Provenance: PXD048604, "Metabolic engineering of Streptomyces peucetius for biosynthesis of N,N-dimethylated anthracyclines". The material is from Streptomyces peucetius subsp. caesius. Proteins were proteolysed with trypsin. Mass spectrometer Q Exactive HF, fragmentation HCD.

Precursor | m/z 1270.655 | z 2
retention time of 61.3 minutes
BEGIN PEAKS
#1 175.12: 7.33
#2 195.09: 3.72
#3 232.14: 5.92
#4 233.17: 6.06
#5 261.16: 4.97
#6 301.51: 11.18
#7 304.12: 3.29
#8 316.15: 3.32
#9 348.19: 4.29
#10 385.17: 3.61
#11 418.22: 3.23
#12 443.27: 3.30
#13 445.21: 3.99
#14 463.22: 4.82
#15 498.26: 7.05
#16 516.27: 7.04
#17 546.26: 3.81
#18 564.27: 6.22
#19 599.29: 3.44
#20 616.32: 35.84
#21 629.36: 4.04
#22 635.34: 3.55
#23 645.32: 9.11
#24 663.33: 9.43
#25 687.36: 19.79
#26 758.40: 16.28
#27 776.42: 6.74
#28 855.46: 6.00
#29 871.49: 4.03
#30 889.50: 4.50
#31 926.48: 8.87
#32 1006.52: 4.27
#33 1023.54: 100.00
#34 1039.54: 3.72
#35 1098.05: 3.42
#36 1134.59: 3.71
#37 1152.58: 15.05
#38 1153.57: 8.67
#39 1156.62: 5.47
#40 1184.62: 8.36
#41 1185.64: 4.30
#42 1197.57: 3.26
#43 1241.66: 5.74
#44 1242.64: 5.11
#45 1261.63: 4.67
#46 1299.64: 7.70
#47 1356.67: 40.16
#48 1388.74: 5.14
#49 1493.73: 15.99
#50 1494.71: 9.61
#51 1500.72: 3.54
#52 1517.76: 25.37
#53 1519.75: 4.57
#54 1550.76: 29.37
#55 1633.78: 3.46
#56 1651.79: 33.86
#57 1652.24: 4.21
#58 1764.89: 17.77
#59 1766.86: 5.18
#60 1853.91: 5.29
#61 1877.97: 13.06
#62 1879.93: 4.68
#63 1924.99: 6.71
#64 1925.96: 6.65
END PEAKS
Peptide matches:
- FLSDTVLLTGHGFEPPAAAPTWGR - 0.99
Mods: none; Elemental formula: C118H174N30O33; Theoretical neutral mass: 2539.2860 Da; Bonds covered: 20 of 23; Residues whose order the peaks leave open: F1-L2, P16-A17, P20-T21
What each peak is: y1 175.12 | y2 232.14 | y3 418.22 | y5 616.32 | y6 687.36 | y7 758.40 | y9 926.48 | y10 1023.54 | y11 1152.58 | y12 1299.64 | y13 1356.67 | y14 1493.73 | y15 1550.76 | y16 1651.79 | y17 1764.89 | y18 1877.97 | y20^2 1039.54 | b2 261.16 | b3 348.19 | b4 463.22 | b5 564.27 | b6 663.33 | b7 776.42 | b8 889.50 | b11 1184.62 | b12 1241.66 | b13 1388.74 | b14 1517.76 | b19 1924.99 | y5-NH3 599.29 | y10-NH3 1006.52 | y16-H2O 1633.78 | b4-H2O 445.21 | b5-H2O 546.26 | b6-H2O 645.32 | b8-H2O 871.49 | a2 233.17 | a6 635.34 | precursor-H2O^2 1261.63 | int GH 195.09 | int SDT 304.12 | int LSD 316.15